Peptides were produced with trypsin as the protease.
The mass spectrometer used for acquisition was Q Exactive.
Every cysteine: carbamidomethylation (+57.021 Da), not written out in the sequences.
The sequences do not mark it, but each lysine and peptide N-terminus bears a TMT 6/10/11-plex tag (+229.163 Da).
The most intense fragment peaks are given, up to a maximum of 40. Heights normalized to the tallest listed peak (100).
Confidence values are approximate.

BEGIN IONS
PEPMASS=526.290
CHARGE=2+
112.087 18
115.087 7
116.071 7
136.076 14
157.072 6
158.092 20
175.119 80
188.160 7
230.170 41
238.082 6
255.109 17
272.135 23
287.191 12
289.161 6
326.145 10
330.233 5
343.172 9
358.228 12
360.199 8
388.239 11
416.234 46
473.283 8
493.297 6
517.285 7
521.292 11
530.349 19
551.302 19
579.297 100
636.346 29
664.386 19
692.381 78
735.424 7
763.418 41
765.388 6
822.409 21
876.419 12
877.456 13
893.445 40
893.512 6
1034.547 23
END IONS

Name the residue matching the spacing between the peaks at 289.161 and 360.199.
A gap of 71.038 fits alanine (A), residue mass 71.037.

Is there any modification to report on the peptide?
No.

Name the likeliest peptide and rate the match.
GEYLANR - 99%

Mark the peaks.
175.119 = y1, 289.161 = y2, 360.199 = y3, 473.283 = y4, 636.346 = y5, 765.388 = y6, 287.191 = b1, 416.234 = b2, 579.297 = b3, 692.381 = b4, 763.418 = b5, 877.456 = b6, 158.092 = y1-NH3, 272.135 = y2-NH3, 343.172 = y3-NH3, 388.239 = a2, 551.302 = a3, 664.386 = a4, 735.424 = a5, 517.285 = precursor-H2O 2+, 112.087 = immonium R-NH3, 136.076 = immonium Y, 230.170 = cleaved tag

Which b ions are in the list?
b1, b2, b3, b4, b5 and b6.

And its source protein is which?
Bifunctional protein PyrR (pyrR, P65943), residues 42 to 48.